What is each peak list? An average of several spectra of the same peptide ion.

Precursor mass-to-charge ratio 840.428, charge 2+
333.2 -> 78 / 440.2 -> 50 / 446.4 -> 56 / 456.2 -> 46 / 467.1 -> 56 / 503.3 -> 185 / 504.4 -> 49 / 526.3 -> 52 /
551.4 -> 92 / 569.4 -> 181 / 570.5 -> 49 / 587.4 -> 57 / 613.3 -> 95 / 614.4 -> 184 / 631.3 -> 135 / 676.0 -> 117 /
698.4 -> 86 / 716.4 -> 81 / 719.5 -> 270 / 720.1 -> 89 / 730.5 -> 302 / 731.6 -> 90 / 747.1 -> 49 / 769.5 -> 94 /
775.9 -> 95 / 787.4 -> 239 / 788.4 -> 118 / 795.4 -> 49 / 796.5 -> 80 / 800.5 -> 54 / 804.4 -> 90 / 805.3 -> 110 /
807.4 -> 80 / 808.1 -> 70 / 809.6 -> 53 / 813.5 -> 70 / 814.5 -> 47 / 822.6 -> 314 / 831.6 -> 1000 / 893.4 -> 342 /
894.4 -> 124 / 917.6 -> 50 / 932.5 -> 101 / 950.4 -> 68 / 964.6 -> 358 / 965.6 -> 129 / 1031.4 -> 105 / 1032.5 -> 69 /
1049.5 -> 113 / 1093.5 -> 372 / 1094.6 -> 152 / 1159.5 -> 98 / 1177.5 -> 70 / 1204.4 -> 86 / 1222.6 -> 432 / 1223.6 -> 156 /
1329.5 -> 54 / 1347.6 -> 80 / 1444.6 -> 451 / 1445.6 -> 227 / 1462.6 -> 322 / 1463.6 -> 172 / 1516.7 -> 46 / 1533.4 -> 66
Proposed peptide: ELSKEEAYVQGLDAK
How sure: high
Monoisotopic mass: 1678.8414 Da | Explained intensity: 80% | Source protein: Probable ATP-citrate synthase subunit 2 (SPAC22A12.16, O13907) | Residues: 305-319 | Protein's organism: Schizosaccharomyces pombe
Annotated peaks:
y3: 333.2
y4: 446.4
y5: 503.3
y6: 631.3
y7: 730.5
y8: 893.4
y9: 964.6
y10: 1093.5
y11: 1222.6
y12²⁺: 676.0
y13²⁺: 719.5
y14²⁺: 775.9
b5: 587.4
b6: 716.4
b7: 787.4
b8: 950.4
b9: 1049.5
b10: 1177.5
b12: 1347.6
b13: 1462.6
y6-H2O: 613.3
y6-NH3: 614.4
b4-H2O: 440.2
b5-H2O: 569.4
b6-H2O: 698.4
b8-H2O: 932.5
b9-H2O: 1031.4
b10-H2O: 1159.5
b13-H2O: 1444.6
b14-NH3: 1516.7
precursor-H2O²⁺: 831.6
y5 M+1: 504.4
b5-H2O M+1: 570.5
y7 M+1: 731.6
b7 M+1: 788.4
y8 M+1: 894.4
y9 M+1: 965.6
y10 M+1: 1094.6
y11 M+1: 1223.6
b13-H2O M+1: 1445.6
b13 M+1: 1463.6

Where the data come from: Sample species: Schizosaccharomyces pombe. Fragment ions were generated by CID. Expect fragment mass errors of up to 0.5 m/z.